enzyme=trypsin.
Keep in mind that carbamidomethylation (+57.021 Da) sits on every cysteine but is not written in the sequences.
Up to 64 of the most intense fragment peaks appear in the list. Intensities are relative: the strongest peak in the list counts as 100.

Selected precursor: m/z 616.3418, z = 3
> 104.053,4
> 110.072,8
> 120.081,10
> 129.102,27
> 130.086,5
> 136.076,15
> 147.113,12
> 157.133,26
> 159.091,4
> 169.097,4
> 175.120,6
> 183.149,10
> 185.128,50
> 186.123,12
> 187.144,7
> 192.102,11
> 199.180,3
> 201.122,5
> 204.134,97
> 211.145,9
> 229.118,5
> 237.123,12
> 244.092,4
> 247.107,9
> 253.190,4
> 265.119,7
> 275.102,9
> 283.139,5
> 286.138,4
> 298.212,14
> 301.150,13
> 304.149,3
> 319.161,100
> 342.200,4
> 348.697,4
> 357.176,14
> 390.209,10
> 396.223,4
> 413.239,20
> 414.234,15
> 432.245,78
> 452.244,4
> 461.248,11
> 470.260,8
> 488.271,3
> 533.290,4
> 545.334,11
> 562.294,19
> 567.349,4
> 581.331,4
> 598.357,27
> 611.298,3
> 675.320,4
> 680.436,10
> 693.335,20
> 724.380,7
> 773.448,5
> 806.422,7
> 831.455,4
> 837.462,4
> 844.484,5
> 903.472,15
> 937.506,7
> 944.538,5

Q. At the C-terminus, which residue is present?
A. Arginine, R.

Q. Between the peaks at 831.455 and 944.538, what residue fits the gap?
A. The interval measures 113.083 and matches leucine or isoleucine (L/I), residue mass 113.084.

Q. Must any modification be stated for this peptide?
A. No.

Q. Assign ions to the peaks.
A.
M immonium: 104.053
Y immonium: 136.076
y1: 175.120
a2: 237.123
b2-H2O: 247.107
b2: 265.119
y4: 390.209
y9 2+: 452.244
y5: 461.248
y6: 562.294
y7-H2O: 675.320
y7: 693.335
y8: 806.422
b7: 831.455
y9: 903.472
b8: 944.538

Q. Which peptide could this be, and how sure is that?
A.
1. YTPLKEVLPLMTAAGSR (confidence 0.99)

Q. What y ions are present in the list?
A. y1, y4, y5, y6, y7, y8 and y9.

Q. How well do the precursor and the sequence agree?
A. theoretical_mz=616.3414; error=+0.7 ppm.

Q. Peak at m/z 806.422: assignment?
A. Identity of m/z 806.422: y8 - the last 8 residues (LMTAAGSR), charge 1+.